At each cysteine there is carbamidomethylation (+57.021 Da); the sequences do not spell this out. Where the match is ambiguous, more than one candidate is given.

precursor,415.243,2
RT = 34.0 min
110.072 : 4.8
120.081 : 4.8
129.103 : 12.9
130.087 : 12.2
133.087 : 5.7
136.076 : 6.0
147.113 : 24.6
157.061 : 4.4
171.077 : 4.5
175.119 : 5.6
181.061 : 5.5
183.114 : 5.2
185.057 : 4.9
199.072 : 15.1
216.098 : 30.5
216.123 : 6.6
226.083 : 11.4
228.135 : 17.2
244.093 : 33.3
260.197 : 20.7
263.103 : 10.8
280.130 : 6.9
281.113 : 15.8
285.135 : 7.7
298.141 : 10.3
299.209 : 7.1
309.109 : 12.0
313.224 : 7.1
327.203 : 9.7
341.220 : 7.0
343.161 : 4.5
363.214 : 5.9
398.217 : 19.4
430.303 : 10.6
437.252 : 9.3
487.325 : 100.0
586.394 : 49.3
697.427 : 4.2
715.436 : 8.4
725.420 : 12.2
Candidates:
1) NEVGGLIK, probability 0.99
PTMs: none
Chemical formula: C36H64N10O12
Calculated monoisotopic mass: 828.4705 Da
Protein match: Tryptophan 5-hydroxylase 1 (TPH1, P17752)
Order taken from the database: G5-L6
Ions assigned: 129.103 y(1)-H2O, 130.087 y(1)-NH3, 147.113 y(1), 216.098 a(2), 226.083 b(2)-H2O, 228.135 GGL internal, 244.093 b(2), 260.197 y(2), 327.203 VGGL internal, 341.220 GGLI internal, 343.161 b(3), 430.303 y(4), 487.325 y(5), 586.394 y(6), 697.427 y(7)-H2O, 715.436 y(7)

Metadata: organism=Homo sapiens. For digestion, trypsin was used. Peptide fragmentation: HCD.